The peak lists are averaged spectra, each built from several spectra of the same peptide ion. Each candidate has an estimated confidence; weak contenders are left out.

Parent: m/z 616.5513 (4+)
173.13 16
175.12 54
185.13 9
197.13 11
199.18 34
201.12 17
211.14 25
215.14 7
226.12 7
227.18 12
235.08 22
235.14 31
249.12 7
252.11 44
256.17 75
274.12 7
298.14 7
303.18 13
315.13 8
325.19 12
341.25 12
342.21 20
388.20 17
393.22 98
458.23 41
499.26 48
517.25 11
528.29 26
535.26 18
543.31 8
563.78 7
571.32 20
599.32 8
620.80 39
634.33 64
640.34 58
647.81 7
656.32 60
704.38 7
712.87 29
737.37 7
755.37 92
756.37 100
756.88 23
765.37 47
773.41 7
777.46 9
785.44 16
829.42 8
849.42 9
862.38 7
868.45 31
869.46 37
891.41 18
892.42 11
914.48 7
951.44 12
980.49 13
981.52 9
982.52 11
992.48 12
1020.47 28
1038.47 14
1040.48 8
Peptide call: NHPSVVMWSIAN[+0.9840]EPDTRPQGAR 0.99
Source protein: Beta-glucuronidase (uidA, P05804)
Protein's organism: Escherichia coli
Order taken from the database: N1-H2, P3-V5, I10-N12, P14-D15, T16-R17, P18-Q19, G20-A21
Assignments: [(175.12, "y1"), (235.08, "b2-17"), (252.11, "b2"), (303.18, "y3"), (393.22, "y7^2+"), (458.23, "internal WSIA"), (499.26, "y9^2+"), (517.25, "b5-18"), (528.29, "y5"), (535.26, "b5"), (563.78, "y10^2+"), (634.33, "b6"), (647.81, "y12-18^2+"), (737.37, "a7"), (765.37, "b7"), (785.44, "y7"), (951.44, "b8"), (980.49, "y9-17"), (1020.47, "b9-18"), (1038.47, "b9")]

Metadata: The analysed material came from Escherichia coli. For these spectra the fragmentation method was HCD.